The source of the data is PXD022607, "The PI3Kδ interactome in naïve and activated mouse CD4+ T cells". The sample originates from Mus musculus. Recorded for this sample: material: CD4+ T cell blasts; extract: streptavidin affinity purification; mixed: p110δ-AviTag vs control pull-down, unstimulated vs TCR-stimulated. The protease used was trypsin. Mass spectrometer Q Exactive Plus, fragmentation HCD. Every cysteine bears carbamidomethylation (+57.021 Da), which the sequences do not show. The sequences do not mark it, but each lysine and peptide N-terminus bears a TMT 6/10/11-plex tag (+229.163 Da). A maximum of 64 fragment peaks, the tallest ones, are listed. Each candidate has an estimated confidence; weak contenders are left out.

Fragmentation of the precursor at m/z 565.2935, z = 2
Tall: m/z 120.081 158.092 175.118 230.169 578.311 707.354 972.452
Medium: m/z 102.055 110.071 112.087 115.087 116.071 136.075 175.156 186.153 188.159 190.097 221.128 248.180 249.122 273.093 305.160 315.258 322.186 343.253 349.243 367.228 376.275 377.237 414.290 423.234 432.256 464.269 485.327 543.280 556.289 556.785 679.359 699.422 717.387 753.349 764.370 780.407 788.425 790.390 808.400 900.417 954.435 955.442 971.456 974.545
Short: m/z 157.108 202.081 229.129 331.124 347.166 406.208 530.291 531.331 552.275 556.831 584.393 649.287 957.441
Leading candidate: FSNETFR, probability 99%
PTMs: only the fixed ones; Monoisotopic mass: 1128.5767 Da; Mass error: -3.7 ppm; Explained intensity: 64%; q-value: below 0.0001; Protein: Sterile alpha motif domain-containing protein 9-like (Samd9l, Q69Z37); Protein positions: 213-219; Protein's organism: Mus musculus; Order taken from the database: none
What each peak is: y1 (175.118), y2 (322.186), y3 (423.234), y4 (552.275), y6 (753.349), b1 (377.237), b2 (464.269), b3 (578.311), b4 (707.354), b5 (808.400), y1-H2O (157.108), y1-NH3 (158.092), y2-NH3 (305.160), y3-NH3 (406.208), y5-NH3 (649.287), b5-H2O (790.390), a1 (349.243), a4 (679.359), a5 (780.407), parent-H2O²⁺ (556.289), parent-NH3²⁺ (556.785), int(SN) (202.081), int(TF-CO) (221.128), int(TF) (249.122), int(SNE) (331.124), E immonium (102.055), R-NH3 immonium (112.087), F immonium (120.081), intact tag (230.169)